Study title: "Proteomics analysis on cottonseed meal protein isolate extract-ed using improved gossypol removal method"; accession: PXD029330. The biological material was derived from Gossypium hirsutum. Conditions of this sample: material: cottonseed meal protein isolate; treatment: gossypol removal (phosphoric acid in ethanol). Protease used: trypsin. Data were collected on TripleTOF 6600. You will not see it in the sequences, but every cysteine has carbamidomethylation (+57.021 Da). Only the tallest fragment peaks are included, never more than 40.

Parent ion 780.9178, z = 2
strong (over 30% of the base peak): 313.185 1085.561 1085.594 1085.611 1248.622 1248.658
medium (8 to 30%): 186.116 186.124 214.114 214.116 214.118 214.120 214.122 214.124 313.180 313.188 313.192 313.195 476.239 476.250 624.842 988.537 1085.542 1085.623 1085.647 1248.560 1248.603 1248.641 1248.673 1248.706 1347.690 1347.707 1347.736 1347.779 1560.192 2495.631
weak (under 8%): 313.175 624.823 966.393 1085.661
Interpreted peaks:
- 988.537: y9
- 1085.594: y10 +P
- 1248.641: y11 +Y
- 624.823: y11^2
- 1347.707: y12 +V
- 214.118: b2 +NV
- 313.188: b3 +V
- 476.250: b4 +Y
- 186.124: a2
Rank 1: NVVYPSSIQSPEIK
Chance of being right: 0.90
Modifications: none; Theoretical neutral mass: 1559.8195 Da; Cleavages seen: 4 of 13; Observed mass: 1559.821 Da